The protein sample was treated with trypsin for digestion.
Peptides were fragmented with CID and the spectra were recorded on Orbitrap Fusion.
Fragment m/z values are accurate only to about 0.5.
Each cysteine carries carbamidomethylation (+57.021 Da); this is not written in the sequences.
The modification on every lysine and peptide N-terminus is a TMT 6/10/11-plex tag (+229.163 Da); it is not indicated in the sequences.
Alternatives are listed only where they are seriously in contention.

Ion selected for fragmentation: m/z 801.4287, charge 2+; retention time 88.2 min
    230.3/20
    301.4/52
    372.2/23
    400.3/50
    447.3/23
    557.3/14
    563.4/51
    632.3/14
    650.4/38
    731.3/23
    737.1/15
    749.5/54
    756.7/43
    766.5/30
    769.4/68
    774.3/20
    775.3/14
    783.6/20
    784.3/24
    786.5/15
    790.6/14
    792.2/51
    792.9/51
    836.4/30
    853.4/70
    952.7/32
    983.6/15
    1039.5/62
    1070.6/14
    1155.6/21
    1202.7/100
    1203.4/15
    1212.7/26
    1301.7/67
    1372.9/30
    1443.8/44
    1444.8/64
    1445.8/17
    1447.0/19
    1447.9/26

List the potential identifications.
AVYSVSFSAASQR
Confidence in the match: 99%
Could also be: nothing close

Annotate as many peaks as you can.
1202.7 y11, 853.4 y8, 1301.7 y12, 1039.5 y10, 749.5 b5, 301.4 b1, 792.2 parent-H2O++, 563.4 b3, 400.3 b2, 650.4 b4, 952.7 y9, 766.5 y7, 836.4 b6 or y8-NH3, 1212.7 b10, 372.2 y3-H2O or a2, 983.6 b7, 632.3 b4-H2O, 1070.6 b8